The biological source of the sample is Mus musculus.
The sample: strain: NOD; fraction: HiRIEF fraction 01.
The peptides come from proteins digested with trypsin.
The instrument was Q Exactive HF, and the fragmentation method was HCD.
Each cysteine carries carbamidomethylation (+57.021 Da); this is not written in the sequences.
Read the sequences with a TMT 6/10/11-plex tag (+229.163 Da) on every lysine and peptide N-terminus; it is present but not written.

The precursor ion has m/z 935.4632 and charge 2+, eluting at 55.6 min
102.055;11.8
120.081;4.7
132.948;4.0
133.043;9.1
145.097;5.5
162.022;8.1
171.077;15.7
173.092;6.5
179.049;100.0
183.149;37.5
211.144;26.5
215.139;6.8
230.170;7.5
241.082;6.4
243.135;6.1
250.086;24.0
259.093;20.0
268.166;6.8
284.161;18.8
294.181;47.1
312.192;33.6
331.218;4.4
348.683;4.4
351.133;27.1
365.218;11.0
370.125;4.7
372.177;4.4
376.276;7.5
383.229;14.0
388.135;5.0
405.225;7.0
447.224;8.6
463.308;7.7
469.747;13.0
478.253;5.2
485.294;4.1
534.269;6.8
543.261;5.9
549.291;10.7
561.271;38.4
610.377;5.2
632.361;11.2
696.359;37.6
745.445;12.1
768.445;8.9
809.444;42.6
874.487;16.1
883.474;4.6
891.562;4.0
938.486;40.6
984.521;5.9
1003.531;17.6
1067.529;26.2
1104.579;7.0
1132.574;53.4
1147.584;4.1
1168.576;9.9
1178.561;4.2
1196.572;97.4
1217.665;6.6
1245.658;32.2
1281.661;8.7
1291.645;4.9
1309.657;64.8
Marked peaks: {"179.049": "y1 +C", "250.086": "y2 +A", "351.133": "y3 +T", "561.271": "y5 +PI", "331.218": "b1 +T", "478.253": "b2 +M[Oxidation]", "549.291": "b3 +A", "696.359": "b4 +F", "809.444": "b5 +L", "938.486": "b6 +E", "1067.529": "b7 +E", "1196.572": "b8 +E", "1309.657": "b9 +L", "543.261": "y5-H2O", "485.294": "b3-CH4SO", "632.361": "b4-CH4SO", "745.445": "b5-CH4SO", "874.487": "b6-CH4SO", "1003.531": "b7-CH4SO", "1132.574": "b8-CH4SO", "1178.561": "b8-H2O", "1245.658": "b9-CH4SO", "1291.645": "b9-H2O", "1168.576": "a8", "1281.661": "a9", "145.097": "internal TA-CO", "173.092": "internal TA", "183.149": "internal LP-CO", "211.144": "internal LP", "215.139": "internal IT", "241.082": "internal EE-H2O", "243.135": "internal LE", "259.093": "internal EE", "294.181": "internal PIT-H2O", "312.192": "internal PIT", "370.125": "internal EEE-H2O", "372.177": "internal LEE", "383.229": "internal PITA", "388.135": "internal EEE", "102.055": "imm(E)", "120.081": "imm(F)", "133.043": "imm(C(cam))", "230.170": "intact tag"}
Best candidate: TM[Oxidation]AFLEEELPITAC 99%
PTMs: oxidation on M2; Monoisotopic mass: 1868.9103 Da; Error: +0.8 ppm; Intensity explained: 85%; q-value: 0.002; Source protein: Pregnancy zone protein (Pzp, Q61838); Position in protein: 236-249; Taxon: Mus musculus; Neutral mass: 1868.912 Da; Order not fixed by the main ion series: P10-I11